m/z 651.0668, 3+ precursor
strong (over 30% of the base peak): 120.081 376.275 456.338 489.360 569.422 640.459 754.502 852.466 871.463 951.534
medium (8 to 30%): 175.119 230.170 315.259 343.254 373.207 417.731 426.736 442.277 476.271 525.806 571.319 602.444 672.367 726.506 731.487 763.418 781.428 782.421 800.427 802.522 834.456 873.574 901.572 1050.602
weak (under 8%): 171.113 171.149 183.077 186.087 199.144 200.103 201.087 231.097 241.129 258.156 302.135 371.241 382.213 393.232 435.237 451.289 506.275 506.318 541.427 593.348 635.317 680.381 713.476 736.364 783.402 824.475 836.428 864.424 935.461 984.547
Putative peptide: [TMT6plex]-YLSSTAVVVAELLK[TMT6plex]
Assignment confidence: 99%
PTMs: a TMT 6/10/11-plex tag on the N-terminus and a TMT 6/10/11-plex tag on K14
Mass error: -1.1 ppm
Bond coverage: 13 of 13
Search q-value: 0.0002
From protein: UDP-N-acetylglucosamine transporter (SLC35A3, Q9Y2D2)
Residues: 37-50
Taxon: Homo sapiens
Precursor neutral mass: 1950.179 Da
Residues whose order the peaks leave open: none
Peak assignments:
ion	m/z
b6	852.47
y1	376.28
b7	951.53
y2	489.36
cleaved tag	230.17
y3	602.44
y5	802.52
b5	781.43
b5-H2O	763.42
y4	731.49
b8	1050.60
b6-H2O	834.46
b3	593.35
b2	506.32
b4	680.38
b1	393.23
y4-H2O	713.48
a6	824.48
Apparently also in the isolation window: [TMT6plex]-ILLANFLAQTEALM[Oxidation]R (3+), giving y1 175.12, y3 435.24, b2 456.34, y4 506.28, b3 569.42, y5 635.32, b4 640.46, y6 736.36, b5 754.50, y7 864.42, b6 901.57, y8 935.46

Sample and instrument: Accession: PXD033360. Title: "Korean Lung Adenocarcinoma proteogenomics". The sample was obtained from Homo sapiens. Proteins were proteolysed with trypsin. For these measurements the instrument was Q Exactive and fragmentation was done by HCD.